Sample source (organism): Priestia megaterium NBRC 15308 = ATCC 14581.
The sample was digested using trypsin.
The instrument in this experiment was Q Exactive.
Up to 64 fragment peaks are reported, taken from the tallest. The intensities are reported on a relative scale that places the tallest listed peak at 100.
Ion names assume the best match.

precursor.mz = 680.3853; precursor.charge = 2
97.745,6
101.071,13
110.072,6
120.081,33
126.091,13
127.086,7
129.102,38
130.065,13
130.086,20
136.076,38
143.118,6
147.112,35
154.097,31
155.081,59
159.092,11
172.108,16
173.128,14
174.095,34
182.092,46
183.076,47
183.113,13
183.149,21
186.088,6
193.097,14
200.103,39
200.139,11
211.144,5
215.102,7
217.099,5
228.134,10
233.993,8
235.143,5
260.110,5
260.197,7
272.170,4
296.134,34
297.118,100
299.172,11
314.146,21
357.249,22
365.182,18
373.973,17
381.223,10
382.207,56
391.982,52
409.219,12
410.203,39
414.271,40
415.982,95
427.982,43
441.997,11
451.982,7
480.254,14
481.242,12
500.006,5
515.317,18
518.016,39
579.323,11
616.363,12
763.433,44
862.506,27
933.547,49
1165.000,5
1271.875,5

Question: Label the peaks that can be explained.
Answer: a1 = 101.071 | immonium F = 120.081 | internal-GP-CO = 127.086 | y1-H2O = 129.102 | y1-NH3 = 130.086 | y1 = 147.112 | internal-GP = 155.081 | a2 = 172.108 | b2-H2O = 182.092 | b2-NH3 = 183.076 | internal-PI-CO = 183.149 | internal-AN = 186.088 | b2 = 200.103 | internal-NI-CO = 200.139 | internal-PI = 211.144 | internal-NI = 228.134 | y2 = 260.197 | b3-H2O = 296.134 | b3-NH3 = 297.118 | internal-ANI = 299.172 | b3 = 314.146 | y3 = 357.249 | b4-H2O = 409.219 | b4-NH3 = 410.203 | y4 = 414.271 | b5-H2O = 480.254 | b5-NH3 = 481.242 | y5 = 515.317 | b6-H2O = 579.323 | y6 = 616.363 | y7 = 763.433 | y8 = 862.506 | y9 = 933.547

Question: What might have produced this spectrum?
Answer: QANIAVFTTGPIK [very high, 99%]

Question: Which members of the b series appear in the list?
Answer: b2 and b3.

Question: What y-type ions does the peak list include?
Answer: y1, y2, y3, y4, y5, y6, y7, y8 and y9.

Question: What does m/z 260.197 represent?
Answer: The peak at m/z 260.197 is assigned to y2, which represents the last 2 residues (IK), charge 1+.